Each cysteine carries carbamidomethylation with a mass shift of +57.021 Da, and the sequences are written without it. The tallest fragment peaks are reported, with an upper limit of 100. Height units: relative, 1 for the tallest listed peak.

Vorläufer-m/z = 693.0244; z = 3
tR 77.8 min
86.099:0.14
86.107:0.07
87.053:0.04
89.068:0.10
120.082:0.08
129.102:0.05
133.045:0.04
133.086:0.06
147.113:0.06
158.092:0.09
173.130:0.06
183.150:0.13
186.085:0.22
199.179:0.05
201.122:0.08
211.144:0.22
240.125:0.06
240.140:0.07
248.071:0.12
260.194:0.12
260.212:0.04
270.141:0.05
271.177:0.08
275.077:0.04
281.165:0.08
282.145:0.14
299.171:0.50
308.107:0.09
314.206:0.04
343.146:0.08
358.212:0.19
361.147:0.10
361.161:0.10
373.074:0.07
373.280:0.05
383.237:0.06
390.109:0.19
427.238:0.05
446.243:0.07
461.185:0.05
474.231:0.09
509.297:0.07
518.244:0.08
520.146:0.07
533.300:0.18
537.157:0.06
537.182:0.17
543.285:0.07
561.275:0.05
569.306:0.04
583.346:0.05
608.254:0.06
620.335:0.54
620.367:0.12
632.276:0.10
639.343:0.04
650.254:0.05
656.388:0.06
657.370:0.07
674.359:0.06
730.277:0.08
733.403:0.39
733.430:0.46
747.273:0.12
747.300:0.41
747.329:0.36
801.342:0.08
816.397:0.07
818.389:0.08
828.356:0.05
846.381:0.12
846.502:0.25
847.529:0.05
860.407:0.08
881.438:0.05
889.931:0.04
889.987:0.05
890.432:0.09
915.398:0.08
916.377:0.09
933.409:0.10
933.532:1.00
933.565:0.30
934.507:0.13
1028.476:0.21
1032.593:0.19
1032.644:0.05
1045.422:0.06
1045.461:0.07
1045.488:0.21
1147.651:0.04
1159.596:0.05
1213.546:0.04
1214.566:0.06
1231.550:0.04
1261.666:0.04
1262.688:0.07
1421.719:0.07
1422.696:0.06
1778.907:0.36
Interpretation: NALPLFCNDVSLLSCILK
Assignment confidence: low
Not ruled out: NALPLFCNDVSLLSCLLK - low
The I/L forms fit the peaks equally well.
Observed mass: 2076.051 Da
Fragment annotation (first sequence):
86.10 → immonium L/I
120.08 → immonium F
129.10 → y1-H2O
147.11 → y1
158.09 → a2
186.09 → b2
201.12 → SL internal
211.14 → LP internal
260.19 → y2
271.18 → a3
275.08 → CN internal
281.17 → b3-H2O
282.15 → b3-NH3
299.17 → b3
308.11 → FC internal
314.21 → SLL internal
358.21 → y6-H2O 2+
373.28 → y3
509.30 → b5
533.30 → y4
620.34 → y5
639.34 → b6-NH3
656.39 → b6
733.43 → y6
816.40 → b7
846.50 → y7
881.44 → y15-NH3 2+
933.53 → y8
1032.59 → y9
1045.49 → b9
1147.65 → y10
1213.55 → b11-H2O
1214.57 → b11-NH3
1231.55 → b11
1261.67 → y11
1421.72 → y12
1778.91 → y15

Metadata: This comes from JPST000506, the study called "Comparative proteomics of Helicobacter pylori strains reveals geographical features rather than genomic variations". Bacterial cell lysates digested with trypsin, with phosphopeptide analysis; LC-MS/MS on Q Exactive and TripleTOF 5600 instruments. Sample details: organism: Helicobacter pylori. Protease used: trypsin.